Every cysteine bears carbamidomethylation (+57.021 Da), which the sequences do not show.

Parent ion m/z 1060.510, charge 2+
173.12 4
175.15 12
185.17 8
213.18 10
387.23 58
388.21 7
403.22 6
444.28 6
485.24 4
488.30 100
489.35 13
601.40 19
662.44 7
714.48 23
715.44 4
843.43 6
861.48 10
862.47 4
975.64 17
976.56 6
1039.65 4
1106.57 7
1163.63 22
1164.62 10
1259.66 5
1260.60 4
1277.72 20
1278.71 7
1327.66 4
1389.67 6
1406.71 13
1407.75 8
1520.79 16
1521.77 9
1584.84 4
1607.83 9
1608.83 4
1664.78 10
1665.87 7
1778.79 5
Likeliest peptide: VLENGSNENGMNFLITPDR (very strong, 99%)
Modifications: none
Elemental formula: C89H142N26O32S
Theoretical neutral mass: 2119.0004 Da
Intensity explained: 89%
Cleavages seen: 15 of 18
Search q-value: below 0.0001
Measured neutral mass: 2119.005 Da
Stretches of unproven order: V1-L2, F13-L14, P17-D18
Peaks accounted for:
175.15 y1
185.17 a2
213.18 b2
387.23 y3
388.21 y3 iso1
485.24 a5
488.30 y4
489.35 y4 iso1
601.40 y5
714.48 y6 or b7
843.43 b8
861.48 y7
862.47 y7 iso1
975.64 y8
976.56 y8 iso1
1106.57 y9
1163.63 y10
1164.62 y10 iso1
1277.72 y11
1278.71 y11 iso1
1406.71 y12
1407.75 y12 iso1
1520.79 y13
1521.77 y13 iso1
1607.83 y14
1608.83 y14 iso1
1664.78 y15
1665.87 y15 iso1
1778.79 y16

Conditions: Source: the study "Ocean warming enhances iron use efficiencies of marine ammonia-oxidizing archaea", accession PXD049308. Derived from Nitrosopumilus maritimus SCM1. The sample: strain: SCM1; material: whole cells; medium: trace metal clean medium with 1 mM ammonia. The protease used was trypsin. Mass spectrometer used: Orbitrap Fusion. Expect fragment mass errors of up to 0.5 m/z.